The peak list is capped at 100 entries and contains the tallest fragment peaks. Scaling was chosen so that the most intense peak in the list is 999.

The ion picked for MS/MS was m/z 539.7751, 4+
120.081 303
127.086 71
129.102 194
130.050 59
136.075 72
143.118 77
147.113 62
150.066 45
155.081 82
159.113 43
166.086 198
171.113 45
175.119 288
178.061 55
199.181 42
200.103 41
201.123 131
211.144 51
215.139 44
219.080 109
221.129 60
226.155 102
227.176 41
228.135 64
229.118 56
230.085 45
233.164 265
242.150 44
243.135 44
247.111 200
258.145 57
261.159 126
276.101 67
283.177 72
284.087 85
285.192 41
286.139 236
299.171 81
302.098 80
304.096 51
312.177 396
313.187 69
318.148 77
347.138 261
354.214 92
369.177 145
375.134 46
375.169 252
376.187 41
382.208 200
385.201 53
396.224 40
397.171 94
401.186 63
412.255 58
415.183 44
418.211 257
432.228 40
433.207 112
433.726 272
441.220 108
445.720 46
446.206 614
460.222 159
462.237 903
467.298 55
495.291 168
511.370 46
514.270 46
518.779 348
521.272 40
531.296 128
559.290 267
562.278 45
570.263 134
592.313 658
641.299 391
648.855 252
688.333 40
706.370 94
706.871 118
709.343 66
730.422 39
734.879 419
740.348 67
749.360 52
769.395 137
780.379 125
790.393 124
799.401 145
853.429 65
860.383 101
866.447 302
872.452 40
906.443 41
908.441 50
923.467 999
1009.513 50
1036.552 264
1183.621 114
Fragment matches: {"y1 +R": 175.119, "y2 +H": 312.177, "y3 +E": 441.220, "y4 +E": 570.263, "y5 +A": 641.299, "y6 +K": 769.395, "y6²⁺": 385.201, "y7 +P": 866.447, "y7²⁺": 433.726, "y8 +G": 923.467, "y8²⁺": 462.237, "y9 +I": 1036.552, "y9²⁺": 518.779, "y10 +F": 1183.621, "y10²⁺": 592.313, "y11²⁺ +I": 648.855, "y12²⁺ +D": 706.370, "y13²⁺ +G": 734.879, "y14²⁺ +E": 799.401, "b2 +VM[+15.9949]": 247.111, "b3 +A": 318.148, "b4 +G": 375.169, "b5 +A": 446.206, "b6 +L": 559.290, "b7 +E": 688.333, "b9 +GD": 860.383, "y8-NH3": 906.443, "y14-H2O²⁺": 790.393, "b5-CH4SO": 382.208, "b6-CH4SO": 495.291, "a5": 418.211, "a6": 531.296, "int. GP-CO": 127.086, "int. IG-CO": 143.118, "int. GP": 155.081, "int. IG": 171.113, "int. AGA": 200.103, "int. DI-CO": 201.123, "int. LE-CO": 215.139, "int. M[+15.9949]A": 219.080, "int. PK": 226.155, "int. DI": 229.118, "int. IF-CO": 233.164, "int. GAL": 242.150, "int. LE": 243.135, "int. IF": 261.159, "int. M[+15.9949]AG": 276.101, "int. GPK": 283.177, "int. EGD-H2O": 284.087, "int. GDI": 286.139, "int. EGD": 302.098, "int. AGAL": 313.187, "int. M[+15.9949]AGA": 347.138, "int. GPKA": 354.214, "int. DIF": 376.187, "int. LEGD": 415.183, "int. GDIF": 433.207, "immonium F": 120.081, "y12²⁺ iso1": 706.871}
Match: VM[+15.9949]AGALEGDIFIGPKAEEHR, 0.50; alternatively VM[+15.9949]AGALEGDLFIGPKAEEHR, 0.50
Observed mass: 2155.071 Da

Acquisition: The sample was taken from Homo sapiens. Sample conditions: clinical group: histologically normal; time: fetal; material: gut; extract: basic reversed-phase peptide fractionation; method: basic reversed-phase fractionation, LTQ Orbitrap Elite; fraction: 20. The peptides come from proteins digested with trypsin. The technique used to fragment the peptides was HCD.